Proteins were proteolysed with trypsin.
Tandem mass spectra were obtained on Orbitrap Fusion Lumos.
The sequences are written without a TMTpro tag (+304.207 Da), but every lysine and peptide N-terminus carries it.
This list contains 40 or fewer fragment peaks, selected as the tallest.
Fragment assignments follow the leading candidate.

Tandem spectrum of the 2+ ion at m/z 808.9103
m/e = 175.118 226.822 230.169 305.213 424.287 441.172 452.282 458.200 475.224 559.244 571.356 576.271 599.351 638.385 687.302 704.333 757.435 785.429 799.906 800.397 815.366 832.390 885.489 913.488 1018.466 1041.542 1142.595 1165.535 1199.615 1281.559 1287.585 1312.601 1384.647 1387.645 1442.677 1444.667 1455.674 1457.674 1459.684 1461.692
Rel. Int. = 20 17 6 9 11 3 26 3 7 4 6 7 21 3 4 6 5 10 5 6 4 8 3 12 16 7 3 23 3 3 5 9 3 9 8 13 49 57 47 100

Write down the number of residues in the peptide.
Its length is 10 residues.

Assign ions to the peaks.
y1 +R 175.12, y4 +GQD 475.22, y5 +T 576.27, y6 +Q 704.33, y7 +Q 832.39, y8 +W 1018.47, y9 +F 1165.54, b1 +F 452.28, b2 +F 599.35, b3 +W 785.43, b4 +Q 913.49, b5 +Q 1041.54, b6 +T 1142.60, b7 +G 1199.62, y4-NH3 458.20, y5-NH3 559.24, y6-NH3 687.30, y7-NH3 815.37, a1 424.29, a2 571.36, a3 757.44, a4 885.49, precursor-H2O^2 799.91, precursor-NH3^2 800.40, intact tag 305.21

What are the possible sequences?
#1 FFWQQTGQDR [confident]

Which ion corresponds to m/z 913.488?
The peak at m/z 913.488 belongs to b4, i.e. the first 4 residues (FFWQ), charge 1+.

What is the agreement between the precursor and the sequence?
The error is -0.5 ppm, given a calculated m/z of 808.9107.

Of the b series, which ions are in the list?
b1, b2, b3, b4, b5, b6 and b7.